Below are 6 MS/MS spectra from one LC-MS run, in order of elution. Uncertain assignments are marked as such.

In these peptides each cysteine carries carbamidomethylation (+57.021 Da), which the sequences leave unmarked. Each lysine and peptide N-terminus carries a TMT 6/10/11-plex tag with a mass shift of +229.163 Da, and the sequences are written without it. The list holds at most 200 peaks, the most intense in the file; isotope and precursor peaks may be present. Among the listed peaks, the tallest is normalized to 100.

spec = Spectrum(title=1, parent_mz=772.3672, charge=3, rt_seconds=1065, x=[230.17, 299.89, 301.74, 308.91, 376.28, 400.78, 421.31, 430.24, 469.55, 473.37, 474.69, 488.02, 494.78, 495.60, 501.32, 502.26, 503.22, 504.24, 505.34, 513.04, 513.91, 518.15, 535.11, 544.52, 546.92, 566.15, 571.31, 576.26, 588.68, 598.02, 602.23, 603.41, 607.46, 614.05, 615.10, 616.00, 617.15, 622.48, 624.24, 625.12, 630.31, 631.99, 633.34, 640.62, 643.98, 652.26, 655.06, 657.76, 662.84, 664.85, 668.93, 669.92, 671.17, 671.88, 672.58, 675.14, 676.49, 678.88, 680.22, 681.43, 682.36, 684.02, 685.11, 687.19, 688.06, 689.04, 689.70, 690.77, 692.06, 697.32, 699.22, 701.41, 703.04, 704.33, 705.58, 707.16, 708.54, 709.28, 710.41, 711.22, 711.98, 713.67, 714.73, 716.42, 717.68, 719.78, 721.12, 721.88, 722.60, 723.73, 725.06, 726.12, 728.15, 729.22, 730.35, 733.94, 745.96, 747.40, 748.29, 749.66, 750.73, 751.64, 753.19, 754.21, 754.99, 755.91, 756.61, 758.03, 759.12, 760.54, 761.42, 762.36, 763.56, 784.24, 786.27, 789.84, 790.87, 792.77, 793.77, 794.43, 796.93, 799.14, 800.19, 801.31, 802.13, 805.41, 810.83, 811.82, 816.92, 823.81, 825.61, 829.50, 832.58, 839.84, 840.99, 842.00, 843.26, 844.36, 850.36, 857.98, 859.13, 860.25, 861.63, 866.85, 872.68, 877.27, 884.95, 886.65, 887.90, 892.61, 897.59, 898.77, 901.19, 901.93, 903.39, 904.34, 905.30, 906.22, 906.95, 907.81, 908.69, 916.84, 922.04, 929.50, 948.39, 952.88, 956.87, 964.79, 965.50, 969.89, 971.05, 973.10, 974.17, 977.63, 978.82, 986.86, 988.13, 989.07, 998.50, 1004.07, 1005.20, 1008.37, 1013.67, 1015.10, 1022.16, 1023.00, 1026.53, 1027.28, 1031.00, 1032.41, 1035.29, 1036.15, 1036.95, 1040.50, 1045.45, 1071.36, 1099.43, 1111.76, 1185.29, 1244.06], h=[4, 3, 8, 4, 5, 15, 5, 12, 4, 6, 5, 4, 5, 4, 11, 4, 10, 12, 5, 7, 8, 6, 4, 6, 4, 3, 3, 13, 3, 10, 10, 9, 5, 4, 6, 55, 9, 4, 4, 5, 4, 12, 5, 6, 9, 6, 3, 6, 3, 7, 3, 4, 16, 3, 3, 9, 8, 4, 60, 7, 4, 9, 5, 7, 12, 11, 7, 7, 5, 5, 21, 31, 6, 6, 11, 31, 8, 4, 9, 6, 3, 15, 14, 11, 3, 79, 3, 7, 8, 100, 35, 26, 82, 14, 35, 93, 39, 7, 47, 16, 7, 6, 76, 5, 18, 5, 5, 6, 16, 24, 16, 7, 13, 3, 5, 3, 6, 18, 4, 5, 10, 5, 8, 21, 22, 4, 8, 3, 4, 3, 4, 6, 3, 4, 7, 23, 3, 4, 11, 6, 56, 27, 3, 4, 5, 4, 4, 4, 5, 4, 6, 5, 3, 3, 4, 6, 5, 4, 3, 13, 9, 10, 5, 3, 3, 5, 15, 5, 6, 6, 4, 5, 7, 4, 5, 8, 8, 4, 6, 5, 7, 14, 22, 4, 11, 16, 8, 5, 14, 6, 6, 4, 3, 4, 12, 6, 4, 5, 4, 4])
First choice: RDDQDEVSS[Phospho]VRSEGGTIR
Estimated confidence: 50%
Other candidates: RDDQDEVS[Phospho]SVRSEGGTIR 25%; RDDQDEVSSVRS[Phospho]EGGTIR 15%
Species: Mus musculus | Observed mass: 2314.080 Da
Assigned peaks, assuming the first:
430.24 b(5)++
503.22 y(5)
598.02 b(3)-H2O
616.00 b(3)
617.15 b(3) isotope
631.99 y(6)
643.98 y(17)+++ or b(16)-H3PO4+++
671.17 b(9)++
749.66 b(11)-H3PO4++
801.31 y(15)-H3PO4++
850.36 y(15)++
859.13 b(5)
860.25 b(5) isotope
907.81 y(16)++

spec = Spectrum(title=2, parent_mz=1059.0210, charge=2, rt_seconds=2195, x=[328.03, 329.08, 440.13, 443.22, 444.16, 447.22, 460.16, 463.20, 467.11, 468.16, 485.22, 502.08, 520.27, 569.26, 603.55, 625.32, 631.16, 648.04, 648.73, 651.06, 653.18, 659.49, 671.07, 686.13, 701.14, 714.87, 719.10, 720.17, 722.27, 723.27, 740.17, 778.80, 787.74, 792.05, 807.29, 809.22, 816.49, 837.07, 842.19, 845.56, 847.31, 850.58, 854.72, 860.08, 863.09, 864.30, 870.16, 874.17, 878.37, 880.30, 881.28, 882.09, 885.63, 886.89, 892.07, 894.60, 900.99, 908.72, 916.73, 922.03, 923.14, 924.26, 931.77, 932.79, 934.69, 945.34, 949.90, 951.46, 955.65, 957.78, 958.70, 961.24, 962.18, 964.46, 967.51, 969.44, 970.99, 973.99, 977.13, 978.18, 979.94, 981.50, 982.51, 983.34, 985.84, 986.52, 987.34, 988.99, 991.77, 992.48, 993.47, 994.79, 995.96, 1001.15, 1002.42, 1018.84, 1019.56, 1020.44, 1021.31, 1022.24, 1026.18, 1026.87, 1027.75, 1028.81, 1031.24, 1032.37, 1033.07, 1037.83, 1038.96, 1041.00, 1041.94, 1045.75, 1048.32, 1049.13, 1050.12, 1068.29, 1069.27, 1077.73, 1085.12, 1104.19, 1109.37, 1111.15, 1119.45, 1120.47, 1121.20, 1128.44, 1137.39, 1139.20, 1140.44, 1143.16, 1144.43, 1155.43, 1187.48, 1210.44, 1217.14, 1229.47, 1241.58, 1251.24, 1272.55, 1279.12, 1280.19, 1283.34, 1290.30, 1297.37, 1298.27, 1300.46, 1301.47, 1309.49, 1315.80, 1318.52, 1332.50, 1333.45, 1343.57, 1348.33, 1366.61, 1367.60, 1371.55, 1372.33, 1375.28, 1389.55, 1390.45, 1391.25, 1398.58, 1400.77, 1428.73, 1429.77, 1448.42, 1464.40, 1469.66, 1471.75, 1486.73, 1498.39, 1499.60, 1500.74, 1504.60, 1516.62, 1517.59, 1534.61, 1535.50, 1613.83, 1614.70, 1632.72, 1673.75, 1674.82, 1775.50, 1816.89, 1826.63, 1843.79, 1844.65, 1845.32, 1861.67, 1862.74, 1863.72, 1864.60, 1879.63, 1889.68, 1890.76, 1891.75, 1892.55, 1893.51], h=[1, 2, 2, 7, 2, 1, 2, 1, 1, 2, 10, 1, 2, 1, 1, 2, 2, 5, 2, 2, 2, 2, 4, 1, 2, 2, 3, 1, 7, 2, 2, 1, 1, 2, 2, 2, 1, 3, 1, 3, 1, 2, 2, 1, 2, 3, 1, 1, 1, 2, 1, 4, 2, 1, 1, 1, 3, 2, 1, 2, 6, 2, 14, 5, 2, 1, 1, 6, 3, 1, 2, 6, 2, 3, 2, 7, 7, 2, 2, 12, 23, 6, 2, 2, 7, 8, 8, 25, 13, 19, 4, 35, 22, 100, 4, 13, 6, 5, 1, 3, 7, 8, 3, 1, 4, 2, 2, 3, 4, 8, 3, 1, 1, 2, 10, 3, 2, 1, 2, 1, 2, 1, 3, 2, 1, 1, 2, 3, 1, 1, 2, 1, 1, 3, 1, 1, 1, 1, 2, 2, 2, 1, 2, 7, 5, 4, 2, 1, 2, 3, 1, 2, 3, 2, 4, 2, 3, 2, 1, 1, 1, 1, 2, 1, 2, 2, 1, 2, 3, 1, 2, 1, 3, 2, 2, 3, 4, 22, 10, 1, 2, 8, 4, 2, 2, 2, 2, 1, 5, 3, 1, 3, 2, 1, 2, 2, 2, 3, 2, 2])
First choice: VRPAS[Phospho]SAASVYAGAGGSGSR
Estimated confidence: 70%
Other candidates: VRPASS[Phospho]AASVYAGAGGSGSR 25%
Species: Mus musculus | Observed mass: 2116.027 Da
Assigned peaks, assuming the first:
329.08 b(1)
485.22 b(2)
520.27 y(6)
653.18 b(4)
722.27 b(5)-H3PO4
723.27 b(5)-H3PO4 isotope
864.30 y(10)-H2O
951.46 b(8)-H3PO4
961.24 b(7)-NH3
962.18 b(7)-NH3 isotope
978.18 b(7)
981.50 y(11)
982.51 y(11) isotope
1050.12 precursor-H2O++
1068.29 y(12)
1069.27 y(12) isotope
1119.45 b(9)-NH3
1120.47 b(9)-NH3 isotope
1210.44 y(14)
1297.37 y(15)
1298.27 y(15) isotope
1300.46 b(11)-H3PO4
1301.47 b(11)-H3PO4 isotope
1366.61 y(16)-H3PO4
1367.60 y(16)-H3PO4 isotope
1371.55 b(12)-H3PO4
1398.58 b(11)
1469.66 b(12)
1499.60 b(14)-H3PO4
1500.74 b(14)-H3PO4 isotope
1517.59 y(17)-H2O
1534.61 y(18)-H3PO4
1632.72 y(18)
1844.65 b(19)-H3PO4

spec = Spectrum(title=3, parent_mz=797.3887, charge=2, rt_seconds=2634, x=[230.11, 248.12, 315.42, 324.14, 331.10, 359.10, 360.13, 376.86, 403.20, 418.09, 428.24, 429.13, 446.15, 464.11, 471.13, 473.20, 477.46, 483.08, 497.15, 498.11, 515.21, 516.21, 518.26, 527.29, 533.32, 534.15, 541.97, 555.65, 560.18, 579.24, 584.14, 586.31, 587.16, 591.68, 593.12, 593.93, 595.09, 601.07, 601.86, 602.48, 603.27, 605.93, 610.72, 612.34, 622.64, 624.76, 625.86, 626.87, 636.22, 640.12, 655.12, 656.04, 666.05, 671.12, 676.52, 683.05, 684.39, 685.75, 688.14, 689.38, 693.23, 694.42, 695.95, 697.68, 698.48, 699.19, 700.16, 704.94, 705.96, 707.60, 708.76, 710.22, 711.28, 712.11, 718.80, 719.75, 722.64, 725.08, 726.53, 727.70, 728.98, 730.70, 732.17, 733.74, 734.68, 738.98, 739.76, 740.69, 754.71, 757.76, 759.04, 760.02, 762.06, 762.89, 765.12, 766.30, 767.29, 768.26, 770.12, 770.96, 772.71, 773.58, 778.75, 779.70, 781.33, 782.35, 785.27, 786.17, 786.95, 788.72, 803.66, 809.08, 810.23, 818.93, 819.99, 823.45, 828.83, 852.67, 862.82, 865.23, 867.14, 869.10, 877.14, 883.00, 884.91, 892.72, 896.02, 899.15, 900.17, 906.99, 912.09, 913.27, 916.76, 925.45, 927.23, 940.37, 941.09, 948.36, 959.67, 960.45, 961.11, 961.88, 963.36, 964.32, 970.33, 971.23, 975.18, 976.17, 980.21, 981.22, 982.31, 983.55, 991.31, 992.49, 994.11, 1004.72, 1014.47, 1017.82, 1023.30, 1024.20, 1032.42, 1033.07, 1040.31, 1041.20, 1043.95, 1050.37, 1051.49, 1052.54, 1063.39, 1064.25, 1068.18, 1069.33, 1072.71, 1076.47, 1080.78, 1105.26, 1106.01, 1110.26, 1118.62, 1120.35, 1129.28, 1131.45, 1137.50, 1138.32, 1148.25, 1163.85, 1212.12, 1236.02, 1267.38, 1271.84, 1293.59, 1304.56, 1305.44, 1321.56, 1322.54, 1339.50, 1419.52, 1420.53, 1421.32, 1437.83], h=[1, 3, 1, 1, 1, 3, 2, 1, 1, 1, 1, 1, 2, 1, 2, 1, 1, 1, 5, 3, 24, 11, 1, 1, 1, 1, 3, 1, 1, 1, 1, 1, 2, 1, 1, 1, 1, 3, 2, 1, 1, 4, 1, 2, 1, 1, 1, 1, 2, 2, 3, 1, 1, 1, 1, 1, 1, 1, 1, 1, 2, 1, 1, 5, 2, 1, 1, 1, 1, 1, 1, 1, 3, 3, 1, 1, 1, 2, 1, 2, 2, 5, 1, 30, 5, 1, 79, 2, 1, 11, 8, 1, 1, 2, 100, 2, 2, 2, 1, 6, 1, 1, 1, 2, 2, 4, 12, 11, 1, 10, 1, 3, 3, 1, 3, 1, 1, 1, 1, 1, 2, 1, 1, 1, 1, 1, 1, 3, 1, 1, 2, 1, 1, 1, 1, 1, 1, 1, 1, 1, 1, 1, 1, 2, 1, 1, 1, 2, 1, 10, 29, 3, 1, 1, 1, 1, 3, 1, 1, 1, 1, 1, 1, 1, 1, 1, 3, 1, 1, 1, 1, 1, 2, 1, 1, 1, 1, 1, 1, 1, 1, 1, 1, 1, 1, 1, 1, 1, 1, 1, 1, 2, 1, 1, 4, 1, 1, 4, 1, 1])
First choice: ESS[Phospho]PVPSPTLDR
Estimated confidence: 80%
Other candidates: ES[Phospho]SPVPSPTLDR 5%
Species: Mus musculus | Observed mass: 1592.763 Da
Assigned peaks, assuming the first:
359.10 b(1)
446.15 b(2)
515.21 b(3)-H3PO4
516.21 b(3)-H3PO4 isotope
601.07 y(5)
711.28 b(5)-H3PO4
781.33 a(5)
785.27 y(7)
809.08 b(5)
964.32 y(9)-NH3
981.22 y(9)

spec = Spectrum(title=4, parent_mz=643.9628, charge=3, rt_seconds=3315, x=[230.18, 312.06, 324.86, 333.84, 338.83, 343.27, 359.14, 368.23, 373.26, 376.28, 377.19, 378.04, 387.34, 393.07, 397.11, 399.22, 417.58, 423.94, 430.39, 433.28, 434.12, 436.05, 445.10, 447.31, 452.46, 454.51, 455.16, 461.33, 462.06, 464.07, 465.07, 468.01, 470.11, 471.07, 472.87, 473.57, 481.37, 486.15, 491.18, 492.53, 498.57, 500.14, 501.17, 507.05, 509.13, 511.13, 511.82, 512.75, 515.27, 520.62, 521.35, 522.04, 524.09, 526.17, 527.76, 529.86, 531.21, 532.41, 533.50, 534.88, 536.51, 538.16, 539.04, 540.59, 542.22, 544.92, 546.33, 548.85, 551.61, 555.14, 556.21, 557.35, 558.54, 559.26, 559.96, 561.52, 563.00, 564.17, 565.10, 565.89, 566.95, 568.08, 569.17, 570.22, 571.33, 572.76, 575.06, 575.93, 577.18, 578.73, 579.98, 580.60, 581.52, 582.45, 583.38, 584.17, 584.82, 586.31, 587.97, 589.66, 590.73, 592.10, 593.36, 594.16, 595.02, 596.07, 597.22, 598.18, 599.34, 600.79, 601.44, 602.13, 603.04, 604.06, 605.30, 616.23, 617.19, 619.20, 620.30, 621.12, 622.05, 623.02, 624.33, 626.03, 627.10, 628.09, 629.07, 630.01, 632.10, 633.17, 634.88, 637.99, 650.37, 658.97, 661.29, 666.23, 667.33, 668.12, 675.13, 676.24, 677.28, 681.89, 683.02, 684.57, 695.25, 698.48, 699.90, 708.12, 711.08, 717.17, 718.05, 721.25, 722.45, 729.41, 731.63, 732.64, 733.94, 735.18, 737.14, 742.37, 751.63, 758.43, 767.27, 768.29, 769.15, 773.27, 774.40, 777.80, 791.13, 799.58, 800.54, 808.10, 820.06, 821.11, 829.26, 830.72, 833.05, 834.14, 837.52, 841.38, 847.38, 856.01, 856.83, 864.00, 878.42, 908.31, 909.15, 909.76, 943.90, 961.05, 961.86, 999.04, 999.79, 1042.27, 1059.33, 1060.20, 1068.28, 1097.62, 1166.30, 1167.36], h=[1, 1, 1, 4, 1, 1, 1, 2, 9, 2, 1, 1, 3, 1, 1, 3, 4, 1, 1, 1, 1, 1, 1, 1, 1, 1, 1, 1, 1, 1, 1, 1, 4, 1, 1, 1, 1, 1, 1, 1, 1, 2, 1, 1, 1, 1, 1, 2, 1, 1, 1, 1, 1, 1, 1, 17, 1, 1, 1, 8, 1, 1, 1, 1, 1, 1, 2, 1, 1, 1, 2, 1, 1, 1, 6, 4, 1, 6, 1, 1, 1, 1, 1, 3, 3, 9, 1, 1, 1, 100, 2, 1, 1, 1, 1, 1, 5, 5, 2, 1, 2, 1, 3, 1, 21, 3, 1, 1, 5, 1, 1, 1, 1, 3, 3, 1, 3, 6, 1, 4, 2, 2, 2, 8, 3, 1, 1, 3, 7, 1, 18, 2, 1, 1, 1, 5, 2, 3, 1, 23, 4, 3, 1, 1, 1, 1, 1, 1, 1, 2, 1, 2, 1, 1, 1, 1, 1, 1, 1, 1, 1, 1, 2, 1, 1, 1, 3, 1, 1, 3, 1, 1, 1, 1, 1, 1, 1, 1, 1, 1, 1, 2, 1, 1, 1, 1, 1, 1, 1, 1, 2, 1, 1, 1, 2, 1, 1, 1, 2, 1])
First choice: ISYT[Phospho]PPES[Phospho]PVASHR
Estimated confidence: 95%
Other candidates: IS[Phospho]YTPPES[Phospho]PVASHR 5%
Theoretical neutral mass: 1928.8638 Da | Species: Mus musculus | Observed mass: 1928.867 Da | Residues whose order the peaks leave open: I1-Y3, P5-S8, P9-V10, S12-R14
Assigned peaks, assuming the first:
368.23 y(7)-H3PO4++
399.22 y(3)
470.11 y(4)
471.07 y(4) isotope
529.86 y(10)-H3PO4++ or y(13)+++
578.73 y(10)++
593.36 b(3)
666.23 y(6)
667.33 y(6) isotope
676.24 b(4)-H3PO4
677.28 b(4)-H3PO4 isotope
774.40 b(4)

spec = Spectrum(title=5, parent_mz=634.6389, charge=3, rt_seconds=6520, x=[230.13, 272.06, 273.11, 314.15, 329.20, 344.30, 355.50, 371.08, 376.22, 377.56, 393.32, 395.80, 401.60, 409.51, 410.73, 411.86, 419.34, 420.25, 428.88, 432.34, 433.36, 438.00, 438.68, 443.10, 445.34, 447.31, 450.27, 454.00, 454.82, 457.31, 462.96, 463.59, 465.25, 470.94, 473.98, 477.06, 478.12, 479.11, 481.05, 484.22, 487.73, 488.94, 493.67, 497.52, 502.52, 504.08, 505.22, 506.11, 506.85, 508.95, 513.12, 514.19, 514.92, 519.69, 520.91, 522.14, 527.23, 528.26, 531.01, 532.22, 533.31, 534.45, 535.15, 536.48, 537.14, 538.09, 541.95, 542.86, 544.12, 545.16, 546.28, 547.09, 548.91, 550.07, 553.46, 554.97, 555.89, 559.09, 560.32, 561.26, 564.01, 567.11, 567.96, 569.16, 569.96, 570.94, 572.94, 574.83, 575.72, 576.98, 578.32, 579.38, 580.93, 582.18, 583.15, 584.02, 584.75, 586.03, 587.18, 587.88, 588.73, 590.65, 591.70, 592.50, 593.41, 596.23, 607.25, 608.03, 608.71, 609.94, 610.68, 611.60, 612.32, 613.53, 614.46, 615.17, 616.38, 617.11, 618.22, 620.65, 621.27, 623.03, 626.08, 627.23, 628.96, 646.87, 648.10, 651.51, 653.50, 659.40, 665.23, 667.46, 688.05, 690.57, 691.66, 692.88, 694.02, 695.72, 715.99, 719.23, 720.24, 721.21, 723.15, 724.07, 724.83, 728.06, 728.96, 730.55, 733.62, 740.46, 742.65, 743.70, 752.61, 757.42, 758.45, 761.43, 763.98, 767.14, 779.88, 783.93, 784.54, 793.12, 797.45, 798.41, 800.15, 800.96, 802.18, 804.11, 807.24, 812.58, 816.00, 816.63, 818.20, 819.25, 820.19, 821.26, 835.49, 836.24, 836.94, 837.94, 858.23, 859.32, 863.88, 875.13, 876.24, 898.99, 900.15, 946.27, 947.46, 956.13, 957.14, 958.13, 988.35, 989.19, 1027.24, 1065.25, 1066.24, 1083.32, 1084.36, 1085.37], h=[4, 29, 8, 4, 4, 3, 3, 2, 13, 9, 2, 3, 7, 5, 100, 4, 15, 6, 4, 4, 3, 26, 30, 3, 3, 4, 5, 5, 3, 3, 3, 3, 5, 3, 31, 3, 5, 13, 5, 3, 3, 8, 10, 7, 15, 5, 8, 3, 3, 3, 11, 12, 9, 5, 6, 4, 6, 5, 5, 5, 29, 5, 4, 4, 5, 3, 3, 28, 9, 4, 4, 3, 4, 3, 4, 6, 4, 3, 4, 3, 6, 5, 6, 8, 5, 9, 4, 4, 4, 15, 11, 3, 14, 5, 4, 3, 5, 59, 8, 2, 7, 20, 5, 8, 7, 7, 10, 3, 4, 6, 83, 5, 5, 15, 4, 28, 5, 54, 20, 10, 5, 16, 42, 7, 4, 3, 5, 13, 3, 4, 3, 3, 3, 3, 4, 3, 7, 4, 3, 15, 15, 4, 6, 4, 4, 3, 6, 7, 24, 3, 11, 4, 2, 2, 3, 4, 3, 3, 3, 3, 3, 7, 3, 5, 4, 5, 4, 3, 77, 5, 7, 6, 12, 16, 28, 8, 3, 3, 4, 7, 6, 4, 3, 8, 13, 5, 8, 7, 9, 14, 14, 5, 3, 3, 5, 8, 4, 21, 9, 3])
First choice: NVFEVGAGDS[Phospho]PTFPR
Estimated confidence: 98%
Theoretical neutral mass: 1900.8923 Da | Species: Mus musculus | Observed mass: 1900.895 Da | Residues whose order the peaks leave open: N1-E4, D9-S10, P11-T12, P14-R15
Assigned peaks:
272.06 y(2)
419.34 y(3)
473.98 b(7)++
479.11 y(8)++
502.52 b(8)++
514.19 y(9)++
542.86 y(10)++
617.11 y(5)
618.22 y(5) isotope
719.23 b(4)
742.65 b(12)++
807.24 b(13)-H2O++

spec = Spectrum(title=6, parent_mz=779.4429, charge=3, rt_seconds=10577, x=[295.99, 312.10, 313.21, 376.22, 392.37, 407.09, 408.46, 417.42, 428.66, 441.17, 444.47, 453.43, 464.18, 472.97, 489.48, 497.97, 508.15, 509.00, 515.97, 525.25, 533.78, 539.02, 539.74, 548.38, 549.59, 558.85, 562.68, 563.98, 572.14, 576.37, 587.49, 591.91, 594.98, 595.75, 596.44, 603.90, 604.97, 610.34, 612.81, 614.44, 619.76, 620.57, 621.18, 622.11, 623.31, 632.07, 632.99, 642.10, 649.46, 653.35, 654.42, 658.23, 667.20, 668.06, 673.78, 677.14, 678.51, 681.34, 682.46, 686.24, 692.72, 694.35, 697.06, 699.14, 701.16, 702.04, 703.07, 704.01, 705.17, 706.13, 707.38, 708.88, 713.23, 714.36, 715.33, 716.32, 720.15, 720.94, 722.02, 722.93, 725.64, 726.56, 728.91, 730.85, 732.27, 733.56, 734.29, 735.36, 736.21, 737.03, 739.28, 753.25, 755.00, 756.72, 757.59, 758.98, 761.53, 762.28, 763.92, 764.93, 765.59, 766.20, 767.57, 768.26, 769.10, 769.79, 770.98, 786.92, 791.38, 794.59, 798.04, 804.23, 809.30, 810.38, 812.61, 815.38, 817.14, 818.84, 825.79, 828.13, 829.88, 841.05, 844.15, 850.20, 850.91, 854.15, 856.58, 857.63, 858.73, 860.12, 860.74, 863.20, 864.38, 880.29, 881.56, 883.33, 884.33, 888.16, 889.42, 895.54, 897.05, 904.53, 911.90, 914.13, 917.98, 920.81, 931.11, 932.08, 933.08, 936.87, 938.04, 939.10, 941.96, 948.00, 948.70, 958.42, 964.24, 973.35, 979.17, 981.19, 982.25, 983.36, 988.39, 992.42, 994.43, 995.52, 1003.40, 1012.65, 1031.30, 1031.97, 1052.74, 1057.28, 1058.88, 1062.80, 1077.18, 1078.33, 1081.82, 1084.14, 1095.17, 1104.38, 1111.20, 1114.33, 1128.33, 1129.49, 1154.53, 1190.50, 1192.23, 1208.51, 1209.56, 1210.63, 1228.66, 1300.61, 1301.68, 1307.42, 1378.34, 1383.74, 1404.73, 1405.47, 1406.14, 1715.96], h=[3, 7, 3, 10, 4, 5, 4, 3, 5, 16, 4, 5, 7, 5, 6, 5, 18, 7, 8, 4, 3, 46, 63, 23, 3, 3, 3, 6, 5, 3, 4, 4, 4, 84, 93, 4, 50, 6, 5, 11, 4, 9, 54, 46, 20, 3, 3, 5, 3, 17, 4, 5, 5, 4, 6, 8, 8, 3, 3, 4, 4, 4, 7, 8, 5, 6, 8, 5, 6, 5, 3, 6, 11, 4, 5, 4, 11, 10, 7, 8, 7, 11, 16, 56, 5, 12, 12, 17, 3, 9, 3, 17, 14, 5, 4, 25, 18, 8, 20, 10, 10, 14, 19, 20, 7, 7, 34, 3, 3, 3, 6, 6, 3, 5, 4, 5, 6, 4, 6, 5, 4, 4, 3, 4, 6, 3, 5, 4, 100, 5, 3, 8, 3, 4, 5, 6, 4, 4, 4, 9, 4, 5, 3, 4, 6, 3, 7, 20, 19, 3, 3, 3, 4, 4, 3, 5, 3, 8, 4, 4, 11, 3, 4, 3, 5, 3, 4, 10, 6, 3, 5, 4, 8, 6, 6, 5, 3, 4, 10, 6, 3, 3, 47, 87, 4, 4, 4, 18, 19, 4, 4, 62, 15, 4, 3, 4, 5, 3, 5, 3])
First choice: GTLLPAVLTLPVPDVPQT[Phospho]PV
Estimated confidence: 90%
Theoretical neutral mass: 2335.3007 Da | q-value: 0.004 | Species: Mus musculus | Observed mass: 2335.307 Da | Residues whose order the peaks leave open: G1-L4, P5-V7, P13-D14, P16-V20
Assigned peaks:
441.17 b(7)++
548.38 b(9)++
595.75 b(10)-H2O++
604.97 b(10)++
614.44 b(4)
621.18 y(5)
653.35 b(11)++
720.15 y(6)
737.03 y(7)-H3PO4
858.73 b(15)++
932.08 y(8)
994.43 b(8)
995.52 b(8) isotope
1012.65 b(18)-H3PO4++
1031.30 y(9)
1128.33 y(10)
1208.51 b(10)
1404.73 b(12)
1715.96 b(15)

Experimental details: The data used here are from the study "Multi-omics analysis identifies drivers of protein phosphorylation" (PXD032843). Derived from Mus musculus. Sample conditions: strain: Collaborative Cross strains (mixed in multiplex); material: liver; treatment: fasted 6 hours; extract: Fe-NTA phosphopeptide enrichment; multiplexed samples: male and female mice of 58 Collaborative Cross strains plus pooled reference. Protease used: trypsin. Peptide fragmentation: CID. Fragment tolerance: 0.5 m/z.